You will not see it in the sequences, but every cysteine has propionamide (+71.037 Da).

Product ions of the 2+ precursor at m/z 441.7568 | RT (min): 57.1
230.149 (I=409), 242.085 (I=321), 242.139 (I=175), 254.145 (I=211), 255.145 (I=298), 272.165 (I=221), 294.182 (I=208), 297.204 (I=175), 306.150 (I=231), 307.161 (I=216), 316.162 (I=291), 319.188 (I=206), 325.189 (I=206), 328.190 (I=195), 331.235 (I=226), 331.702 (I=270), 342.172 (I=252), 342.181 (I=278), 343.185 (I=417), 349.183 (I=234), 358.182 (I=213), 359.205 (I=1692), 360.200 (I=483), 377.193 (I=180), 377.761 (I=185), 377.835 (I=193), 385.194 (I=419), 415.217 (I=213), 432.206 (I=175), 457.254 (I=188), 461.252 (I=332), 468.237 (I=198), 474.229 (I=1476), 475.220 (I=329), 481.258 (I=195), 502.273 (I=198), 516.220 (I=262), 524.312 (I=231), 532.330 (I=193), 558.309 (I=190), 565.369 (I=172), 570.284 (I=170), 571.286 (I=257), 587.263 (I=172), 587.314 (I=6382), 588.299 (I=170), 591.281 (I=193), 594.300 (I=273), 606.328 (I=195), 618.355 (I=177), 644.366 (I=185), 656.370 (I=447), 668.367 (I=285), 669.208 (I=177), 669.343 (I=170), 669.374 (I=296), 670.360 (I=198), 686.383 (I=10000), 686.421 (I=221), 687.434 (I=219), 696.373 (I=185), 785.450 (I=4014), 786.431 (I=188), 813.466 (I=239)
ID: PVVLDSPR
Est. probability: 0.99
Molecular formula: C39H67N11O12
Theoretical neutral mass: 881.4971 Da
Error: +2.2 ppm
Bonds covered: 5 of 7
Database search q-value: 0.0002
Protein match: Protein-arginine deiminase type-2 (PADI2, Q9Y2J8)
Protein's organism: Homo sapiens
Neutral mass: 881.499 Da
Termini: one end was not made by the enzyme
Order not shown by the fragments: S6-R8
Fragment matches:
255.15,y2-NH3
342.18,y3-NH3
359.21,y3
415.22,int VLDS
474.23,y4
524.31,b5
570.28,y5-NH3
587.31,y5
668.37,y6-H2O
686.38,y6
785.45,y7

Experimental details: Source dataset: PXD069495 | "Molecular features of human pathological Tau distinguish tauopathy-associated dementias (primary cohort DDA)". This sample is of Homo sapiens origin. Sample conditions: material: cerebral cortex; clinical group: chronic traumatic encephalopathy; extract: sarkosyl-insoluble fraction. Cleavage enzyme: trypsin. The mass spectrometer used for acquisition was timsTOF Pro.